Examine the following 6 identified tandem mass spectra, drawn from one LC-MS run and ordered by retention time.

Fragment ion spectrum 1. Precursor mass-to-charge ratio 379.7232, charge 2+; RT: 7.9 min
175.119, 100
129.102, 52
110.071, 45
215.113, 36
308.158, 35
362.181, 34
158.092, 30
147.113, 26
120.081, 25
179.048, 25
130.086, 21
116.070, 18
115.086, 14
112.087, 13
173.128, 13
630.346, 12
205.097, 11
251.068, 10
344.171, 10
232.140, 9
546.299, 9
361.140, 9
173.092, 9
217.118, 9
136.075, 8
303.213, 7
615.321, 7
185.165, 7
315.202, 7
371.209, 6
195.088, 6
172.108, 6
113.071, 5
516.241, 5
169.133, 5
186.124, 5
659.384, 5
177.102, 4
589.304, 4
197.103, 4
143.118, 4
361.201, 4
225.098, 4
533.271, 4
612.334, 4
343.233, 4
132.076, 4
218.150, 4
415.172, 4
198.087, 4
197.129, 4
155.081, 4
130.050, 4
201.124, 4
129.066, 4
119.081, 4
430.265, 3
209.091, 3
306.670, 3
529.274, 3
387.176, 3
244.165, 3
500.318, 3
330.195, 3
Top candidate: KAESPVK, 0.90
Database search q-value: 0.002 | Order taken from the database: A2-E3, P5-V6
Annotated peaks: 147.113 is y1 +K; 343.233 is y3 +PV; 430.265 is y4 +S; 630.346 is y6 +AE; 612.334 is b6; 306.670 is b6^2; 129.102 is y1-H2O; 130.086 is y1-NH3; 371.209 is precursor-NH3^2

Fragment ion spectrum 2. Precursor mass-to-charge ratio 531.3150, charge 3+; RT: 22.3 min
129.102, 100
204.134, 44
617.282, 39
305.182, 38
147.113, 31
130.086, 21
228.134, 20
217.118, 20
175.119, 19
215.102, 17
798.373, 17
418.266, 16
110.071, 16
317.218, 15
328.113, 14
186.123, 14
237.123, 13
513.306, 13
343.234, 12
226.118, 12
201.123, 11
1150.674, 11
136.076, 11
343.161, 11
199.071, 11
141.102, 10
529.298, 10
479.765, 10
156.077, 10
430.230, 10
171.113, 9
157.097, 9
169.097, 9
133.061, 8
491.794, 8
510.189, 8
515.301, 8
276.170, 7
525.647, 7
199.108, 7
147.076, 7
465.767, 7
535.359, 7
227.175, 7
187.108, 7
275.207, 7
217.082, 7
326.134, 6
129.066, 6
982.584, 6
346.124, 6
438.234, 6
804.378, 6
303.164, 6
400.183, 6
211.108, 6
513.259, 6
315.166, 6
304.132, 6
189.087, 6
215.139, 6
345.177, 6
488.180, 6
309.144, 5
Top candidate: KANKPAPNHVIFKK, 0.90
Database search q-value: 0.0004 | Order taken from the database: K1-K4, P5-A6, P7-H9, I11-F12
Annotated peaks: 147.113 is y1 +K; 275.207 is y2 +K; 535.359 is y4 +IF; 982.584 is y8; 491.794 is y8^2; 1150.674 is y10 +PA; 479.765 is b9^2; 529.298 is b10^2 +V; 129.102 is y1-H2O; 130.086 is y1-NH3; 525.647 is precursor-NH3^3; 110.071 is immonium H

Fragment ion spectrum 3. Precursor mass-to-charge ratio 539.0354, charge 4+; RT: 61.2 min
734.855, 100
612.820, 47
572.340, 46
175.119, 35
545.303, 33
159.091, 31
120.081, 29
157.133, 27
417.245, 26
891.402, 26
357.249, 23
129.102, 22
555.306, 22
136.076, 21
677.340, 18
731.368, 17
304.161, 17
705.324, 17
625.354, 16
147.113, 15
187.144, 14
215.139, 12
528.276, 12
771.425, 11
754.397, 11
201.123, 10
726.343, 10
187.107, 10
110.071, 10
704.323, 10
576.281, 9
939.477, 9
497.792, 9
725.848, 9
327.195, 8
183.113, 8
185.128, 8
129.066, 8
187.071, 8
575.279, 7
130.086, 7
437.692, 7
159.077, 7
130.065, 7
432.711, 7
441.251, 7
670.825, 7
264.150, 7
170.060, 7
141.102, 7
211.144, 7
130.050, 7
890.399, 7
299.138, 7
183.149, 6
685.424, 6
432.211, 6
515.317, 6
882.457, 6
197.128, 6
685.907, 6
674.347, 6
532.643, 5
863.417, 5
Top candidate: RRKPDEVLDDEDIGSAPLK, 0.99
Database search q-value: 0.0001 | Order taken from the database: R1-D5, E6-V7, P17-L18
Annotated peaks: 147.113 is y1 +K; 357.249 is y3 +PL; 515.317 is y5 +SA; 572.340 is y6 +G; 685.424 is y7 +I; 327.195 is b5^2; 441.251 is b7^2 +EV; 497.792 is b8^2 +L; 555.306 is b9^2 +D; 612.820 is b10^2 +D; 677.340 is b11^2 +E; 734.855 is b12^2 +D; 863.417 is b15^2 +IGS; 129.102 is y1-H2O; 130.086 is y1-NH3; 725.848 is b12-H2O^2; 726.343 is b12-NH3^2

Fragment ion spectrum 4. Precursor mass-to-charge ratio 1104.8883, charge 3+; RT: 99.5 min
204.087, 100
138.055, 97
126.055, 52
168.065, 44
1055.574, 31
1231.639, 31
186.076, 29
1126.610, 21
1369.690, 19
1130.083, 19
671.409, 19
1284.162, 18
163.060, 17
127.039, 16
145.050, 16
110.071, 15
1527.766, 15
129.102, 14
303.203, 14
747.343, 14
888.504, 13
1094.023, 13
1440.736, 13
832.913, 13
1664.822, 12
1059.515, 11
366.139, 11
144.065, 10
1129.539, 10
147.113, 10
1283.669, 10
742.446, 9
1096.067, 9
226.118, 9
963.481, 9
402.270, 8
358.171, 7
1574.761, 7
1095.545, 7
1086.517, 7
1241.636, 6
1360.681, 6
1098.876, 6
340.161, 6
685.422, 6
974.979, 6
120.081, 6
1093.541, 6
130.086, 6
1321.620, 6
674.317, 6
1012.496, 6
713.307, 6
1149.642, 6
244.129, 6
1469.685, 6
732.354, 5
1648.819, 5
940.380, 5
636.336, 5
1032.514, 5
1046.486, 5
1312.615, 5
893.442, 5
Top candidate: AFNNKGDGPYSLTAVIHSAQDAPSEAPTAVGVK, 0.90
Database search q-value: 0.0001 | Order taken from the database: A1-D7, G8-I16, P23-E25, P27-A29, G31-V32
Annotated peaks: 147.113 is y1 +K; 303.203 is y3 +GV; 402.270 is y4 +V; 671.409 is y7 +PTA; 742.446 is y8 +A; 1055.574 is y11 +PSE; 1126.610 is y12 +A; 1241.636 is y13 +D; 1369.690 is y14 +Q; 1440.736 is y15 +A; 1527.766 is y16 +S; 1664.822 is y17 +H; 832.913 is y17^2; 1283.669 is y26^2; 747.343 is b7; 1648.819 is b16; 893.442 is b17^2 +H; 1094.023 is b21^2; 1129.539 is b22^2 +A; 1321.620 is b26^2; 129.102 is y1-H2O; 130.086 is y1-NH3; 1360.681 is y28-H2O^2; 674.317 is b13-H2O^2; 963.481 is b19-H2O^2; 1312.615 is b26-H2O^2; 1574.761 is b32-H2O^2; 1098.876 is precursor-H2O^3; 358.171 is internal KGDG; 110.071 is immonium H; 120.081 is immonium F; 1284.162 is y26^2 iso1

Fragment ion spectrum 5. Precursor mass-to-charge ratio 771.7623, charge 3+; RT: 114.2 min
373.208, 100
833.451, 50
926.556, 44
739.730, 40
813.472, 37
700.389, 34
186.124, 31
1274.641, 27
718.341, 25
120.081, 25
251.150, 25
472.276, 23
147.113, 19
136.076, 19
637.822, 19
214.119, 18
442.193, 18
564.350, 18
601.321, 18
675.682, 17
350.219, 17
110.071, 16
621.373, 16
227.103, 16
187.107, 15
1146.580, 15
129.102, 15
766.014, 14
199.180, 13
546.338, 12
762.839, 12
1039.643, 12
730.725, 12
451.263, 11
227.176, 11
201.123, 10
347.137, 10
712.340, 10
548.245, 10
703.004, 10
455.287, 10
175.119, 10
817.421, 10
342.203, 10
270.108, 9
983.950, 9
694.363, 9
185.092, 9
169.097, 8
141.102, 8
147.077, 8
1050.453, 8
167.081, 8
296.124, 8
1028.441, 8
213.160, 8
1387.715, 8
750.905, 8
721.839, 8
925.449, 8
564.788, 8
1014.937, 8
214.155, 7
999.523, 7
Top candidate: IHVTLGPDPSEQILLVEVPEK, 0.99
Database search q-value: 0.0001 | Order taken from the database: I1-H2, P7-D8, P9-E11, P19-E20
Annotated peaks: 147.113 is y1 +K; 373.208 is y3 +PE; 187.107 is y3^2; 472.276 is y4 +V; 601.321 is y5 +E; 700.389 is y6 +V; 813.472 is y7 +L; 926.556 is y8 +L; 1039.643 is y9 +I; 251.150 is b2 +IH; 350.219 is b3 +V; 451.263 is b4 +T; 564.350 is b5 +L; 621.373 is b6 +G; 833.451 is b8 +PD; 1146.580 is b11 +PSE; 1274.641 is b12 +Q; 637.822 is b12^2; 1387.715 is b13 +I; 694.363 is b13^2; 750.905 is b14^2 +L; 129.102 is y1-H2O; 546.338 is b5-H2O; 999.523 is b10-H2O; 564.788 is b11-H2O^2; 167.081 is internal PS-H2O; 185.092 is internal PS; 199.180 is internal IL-CO; 201.123 is internal VT; 213.160 is internal LV; 227.103 is internal PE; 227.176 is internal IL; 270.108 is internal GPD; 342.203 is internal LVE; 442.193 is internal PSEQ; 455.287 is internal LLVE; 110.071 is immonium H

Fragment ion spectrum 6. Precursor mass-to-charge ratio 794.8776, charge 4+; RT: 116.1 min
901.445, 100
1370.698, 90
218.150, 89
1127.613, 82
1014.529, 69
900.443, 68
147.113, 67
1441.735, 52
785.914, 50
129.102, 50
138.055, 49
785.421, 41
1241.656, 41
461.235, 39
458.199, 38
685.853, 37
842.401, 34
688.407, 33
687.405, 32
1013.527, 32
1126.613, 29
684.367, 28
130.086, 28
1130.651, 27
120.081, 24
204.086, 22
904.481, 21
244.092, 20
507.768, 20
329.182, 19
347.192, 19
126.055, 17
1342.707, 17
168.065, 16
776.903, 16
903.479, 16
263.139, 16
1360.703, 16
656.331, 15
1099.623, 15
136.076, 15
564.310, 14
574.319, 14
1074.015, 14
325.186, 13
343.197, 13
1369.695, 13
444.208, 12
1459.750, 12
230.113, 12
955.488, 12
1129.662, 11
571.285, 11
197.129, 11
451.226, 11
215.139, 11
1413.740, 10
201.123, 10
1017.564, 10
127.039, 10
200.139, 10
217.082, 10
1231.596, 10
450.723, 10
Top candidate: ITQLSEDDQGTYLC(cam)HAIFELGESEGHVK, 0.90
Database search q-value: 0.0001 | Order taken from the database: I1-T2, L4-Q9, G10-I17, F18-E19, G21-E22, S23-V27
Annotated peaks: 147.113 is y1 +K; 656.331 is y6; 842.401 is y8 +GE; 955.488 is y9 +L; 1231.596 is y11 +FE; 1074.015 is y19^2; 215.139 is b2 +IT; 343.197 is b3 +Q; 129.102 is y1-H2O; 130.086 is y1-NH3; 197.129 is b2-H2O; 325.186 is b3-H2O; 120.081 is immonium F; 136.076 is immonium Y

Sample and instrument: Species: Bos taurus. Sample details: material: rod outer segment membranes. Proteins were cut into peptides with trypsin. Spectra were recorded on Orbitrap Exploris 480 using HCD fragmentation.